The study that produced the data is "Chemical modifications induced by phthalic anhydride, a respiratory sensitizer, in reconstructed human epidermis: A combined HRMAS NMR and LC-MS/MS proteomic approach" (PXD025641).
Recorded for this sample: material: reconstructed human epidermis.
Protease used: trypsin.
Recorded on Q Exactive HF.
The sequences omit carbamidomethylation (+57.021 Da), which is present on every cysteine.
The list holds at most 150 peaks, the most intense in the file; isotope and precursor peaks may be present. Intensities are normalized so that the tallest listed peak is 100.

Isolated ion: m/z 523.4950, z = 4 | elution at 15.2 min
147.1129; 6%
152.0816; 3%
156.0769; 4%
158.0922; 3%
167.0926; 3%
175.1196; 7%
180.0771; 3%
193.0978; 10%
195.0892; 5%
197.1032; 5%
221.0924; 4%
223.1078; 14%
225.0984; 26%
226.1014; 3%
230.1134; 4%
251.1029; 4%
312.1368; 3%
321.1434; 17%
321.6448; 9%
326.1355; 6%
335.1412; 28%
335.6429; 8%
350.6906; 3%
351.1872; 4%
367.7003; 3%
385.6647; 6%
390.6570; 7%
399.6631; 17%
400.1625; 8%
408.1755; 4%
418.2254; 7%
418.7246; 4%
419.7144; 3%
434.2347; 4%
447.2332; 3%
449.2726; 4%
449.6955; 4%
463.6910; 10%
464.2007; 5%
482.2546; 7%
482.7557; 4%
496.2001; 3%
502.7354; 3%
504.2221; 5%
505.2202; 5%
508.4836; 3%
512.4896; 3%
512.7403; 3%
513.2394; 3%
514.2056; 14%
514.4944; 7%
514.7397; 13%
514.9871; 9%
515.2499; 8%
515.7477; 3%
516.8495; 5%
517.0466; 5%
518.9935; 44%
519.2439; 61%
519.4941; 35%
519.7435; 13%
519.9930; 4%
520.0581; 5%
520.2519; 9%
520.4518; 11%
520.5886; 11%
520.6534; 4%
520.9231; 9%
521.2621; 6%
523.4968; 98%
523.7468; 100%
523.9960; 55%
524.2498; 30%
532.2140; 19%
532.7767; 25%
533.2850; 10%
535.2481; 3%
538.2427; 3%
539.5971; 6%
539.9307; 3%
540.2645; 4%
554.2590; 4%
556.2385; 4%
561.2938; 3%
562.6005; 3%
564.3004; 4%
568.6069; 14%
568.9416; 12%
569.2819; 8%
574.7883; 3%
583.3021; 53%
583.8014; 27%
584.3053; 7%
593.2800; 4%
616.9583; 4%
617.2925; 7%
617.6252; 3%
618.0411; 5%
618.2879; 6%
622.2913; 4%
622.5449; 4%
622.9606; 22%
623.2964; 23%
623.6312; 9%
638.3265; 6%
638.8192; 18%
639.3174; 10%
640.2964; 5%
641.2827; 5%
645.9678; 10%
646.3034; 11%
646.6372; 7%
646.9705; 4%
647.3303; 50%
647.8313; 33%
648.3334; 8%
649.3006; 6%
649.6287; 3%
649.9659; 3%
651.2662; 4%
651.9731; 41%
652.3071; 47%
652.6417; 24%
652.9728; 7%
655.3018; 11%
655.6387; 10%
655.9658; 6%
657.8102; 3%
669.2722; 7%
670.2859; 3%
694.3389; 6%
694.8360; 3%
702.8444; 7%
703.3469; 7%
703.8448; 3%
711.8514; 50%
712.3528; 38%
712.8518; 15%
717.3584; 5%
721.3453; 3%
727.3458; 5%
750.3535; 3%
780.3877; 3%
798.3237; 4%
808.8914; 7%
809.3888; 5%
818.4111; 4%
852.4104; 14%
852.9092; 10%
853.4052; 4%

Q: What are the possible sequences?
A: HSYSGHEQTTQTGSRTTGR (99%)

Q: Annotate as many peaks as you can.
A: 158.0922 y1-NH3 | 167.0926 int. GH-CO | 175.1196 y1 | 195.0892 int. GH | 197.1032 a2 | 223.1078 int. SY-CO | 225.0984 b2 | 226.1014 b2 iso1 | 230.1134 int. QT | 251.1029 int. SY | 326.1355 b6-H2O++ | 335.1412 b6++ | 335.6429 b6++ iso1 | 367.7003 y7++ | 390.6570 b7-H2O++ | 399.6631 b7++ | 400.1625 b7++ iso1 | 418.2254 y8++ | 418.7246 y8++ iso1 | 434.2347 y4 | 463.6910 b8++ | 482.2546 y9++ | 482.7557 y9++ iso1 | 504.2221 a5 | 514.2056 b5-H2O | 518.9935 prec-H2O++++ | 519.2439 prec-NH3++++ | 519.4941 prec-NH3++++ iso1 | 519.7435 prec-NH3++++ iso2 | 519.9930 prec-NH3++++ iso3 | 520.5886 y14+++ | 520.9231 y14+++ iso1 | 521.2621 y14+++ iso2 | 523.4968 prec++++ | 523.7468 prec++++ iso1 | 523.9960 prec++++ iso2 | 524.2498 prec++++ iso3 | 532.2140 b5 | 532.7767 y10++ | 539.5971 y15+++ | 539.9307 y15+++ iso1 | 540.2645 y15+++ iso2 | 568.6069 y16+++ | 568.9416 y16+++ iso1 | 574.7883 y11-NH3++ | 583.3021 y11++ | 583.8014 y11++ iso1 | 584.3053 y11++ iso2 | 622.9606 y17+++ | 623.2964 y17+++ iso1 | 623.6312 y17+++ iso2 | 638.3265 y12-H2O++ | 638.8192 y12-NH3++ | 639.3174 y12-NH3++ iso1 | 641.2827 a6 | 647.3303 y12++ | 647.8313 y12++ iso1 | 648.3334 y12++ iso2 | 651.2662 b6-H2O | 651.9731 y18+++ | 652.3071 y18+++ iso1 | 652.6417 y18+++ iso2 | 652.9728 y18+++ iso3 | 669.2722 b6 | 670.2859 b12-H2O++ | 702.8444 y13-H2O++ | 703.3469 y13-H2O++ iso1 | 703.8448 y13-H2O++ iso2 | 711.8514 y13++ | 712.3528 y13++ iso1 | 712.8518 y13++ iso2 | 717.3584 y7-NH3 | 780.3877 y14++ | 798.3237 b7 | 808.8914 y15++ | 809.3888 y15++ iso1 | 818.4111 y8-NH3 | 852.4104 y16++ | 852.9092 y16++ iso1 | 853.4052 y16++ iso2